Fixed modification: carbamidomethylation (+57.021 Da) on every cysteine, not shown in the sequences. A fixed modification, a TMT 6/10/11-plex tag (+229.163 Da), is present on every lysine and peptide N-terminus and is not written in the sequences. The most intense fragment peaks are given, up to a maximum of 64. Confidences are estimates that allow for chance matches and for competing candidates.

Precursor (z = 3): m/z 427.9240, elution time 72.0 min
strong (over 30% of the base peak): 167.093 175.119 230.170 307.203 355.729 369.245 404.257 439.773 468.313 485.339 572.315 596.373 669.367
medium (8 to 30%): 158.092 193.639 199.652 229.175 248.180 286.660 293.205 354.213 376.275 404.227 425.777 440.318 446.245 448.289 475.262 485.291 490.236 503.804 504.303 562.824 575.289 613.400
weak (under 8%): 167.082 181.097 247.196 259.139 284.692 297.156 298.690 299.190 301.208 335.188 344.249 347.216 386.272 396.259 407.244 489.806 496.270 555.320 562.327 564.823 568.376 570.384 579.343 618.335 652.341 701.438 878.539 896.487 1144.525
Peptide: RVQPPAQTR (firm)
PTMs: only the fixed ones
Formula: C52[13C]4H97N18[15N]O15
Calculated mass: 1280.7516 Da
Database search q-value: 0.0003
Neutral mass: 1280.750 Da
Peak identities: y1-NH3 = 158.092, y1 = 175.119, b1++ = 193.639, tag ion = 230.170, y2-NH3 = 259.139, y5++ = 286.660, internal PAQ = 297.156, b3-NH3++ = 298.690, b3++ = 307.203, y6++ = 335.188, b4-NH3++ = 347.216, b4++ = 355.729, b1 = 386.272, y3 = 404.227, b5++ = 404.257, b6++ = 439.773, b2-NH3 = 468.313, y4 = 475.262, b2 = 485.339, b7++ = 503.804, b7++ iso1 = 504.303, y5 = 572.315, b3-NH3 = 596.373, b3 = 613.400, y6-NH3 = 652.341, y6 = 669.367, b6 = 878.539, y8 = 896.487

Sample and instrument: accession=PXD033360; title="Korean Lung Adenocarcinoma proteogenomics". Sample: Homo sapiens. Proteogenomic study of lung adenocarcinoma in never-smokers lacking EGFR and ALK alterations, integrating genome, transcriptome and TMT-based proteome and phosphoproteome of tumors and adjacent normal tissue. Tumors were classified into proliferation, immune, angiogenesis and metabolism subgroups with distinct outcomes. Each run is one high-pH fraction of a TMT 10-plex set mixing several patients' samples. Conditions of this sample: material: lung tissue; clinical group: never-smoker lung adenocarcinoma without EGFR or ALK alteration; extract: tryptic peptides, high-pH reversed-phase fraction, global proteome; fraction: 12. Proteins were proteolysed with trypsin. Fragmentation by HCD; spectra measured on Q Exactive.